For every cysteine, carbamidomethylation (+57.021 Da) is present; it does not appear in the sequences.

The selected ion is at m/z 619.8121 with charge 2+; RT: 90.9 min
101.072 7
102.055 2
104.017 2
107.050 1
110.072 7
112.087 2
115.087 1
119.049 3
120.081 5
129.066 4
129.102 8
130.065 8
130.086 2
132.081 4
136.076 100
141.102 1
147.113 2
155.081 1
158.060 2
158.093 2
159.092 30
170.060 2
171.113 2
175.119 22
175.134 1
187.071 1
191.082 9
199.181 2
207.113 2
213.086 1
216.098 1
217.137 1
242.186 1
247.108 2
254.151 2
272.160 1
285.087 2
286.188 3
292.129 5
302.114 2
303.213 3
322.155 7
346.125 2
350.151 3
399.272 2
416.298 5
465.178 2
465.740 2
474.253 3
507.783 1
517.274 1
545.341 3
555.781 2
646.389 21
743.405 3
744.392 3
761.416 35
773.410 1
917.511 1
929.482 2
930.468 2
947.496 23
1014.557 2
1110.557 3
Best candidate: GAYWDTEIKR
Posterior probability: 99%
Also possible: none
Elemental formula: C56H83N15O17
Intensity explained: 78%
Bonds covered: 8 of 9
Species: Bordetella bronchiseptica
Residues the ladder does not order: G1-A2
Peak labels:
  101.072 a_2
  102.055 Imm-E
  112.087 Imm-R-NH3
  129.066 b_2
  136.076 Imm-Y
  158.093 y_1-NH3
  159.092 Imm-W
  175.119 y_1
  242.186 internal IK
  286.188 y_2-NH3
  292.129 b_3
  302.114 internal WD
  303.213 y_2
  322.155 internal YW-CO
  346.125 internal DTE
  350.151 internal YW
  399.272 y_3-NH3
  416.298 y_3
  465.178 internal YWD
  465.740 y_7-NH3 2+
  474.253 y_7 2+
  545.341 y_4
  555.781 y_8 2+
  646.389 y_5
  743.405 y_6-H2O
  744.392 y_6-NH3
  761.416 y_6
  929.482 y_7-H2O
  930.468 y_7-NH3
  947.496 y_7
  1110.557 y_8

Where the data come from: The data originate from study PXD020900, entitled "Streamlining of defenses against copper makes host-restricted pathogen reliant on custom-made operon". organism=Bordetella bronchiseptica. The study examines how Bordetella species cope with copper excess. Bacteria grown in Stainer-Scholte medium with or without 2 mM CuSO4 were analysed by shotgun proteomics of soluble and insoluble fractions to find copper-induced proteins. Sample details: material: cells; medium: Stainer-Scholte medium. Cleavage enzyme: trypsin. The instrument was Q Exactive.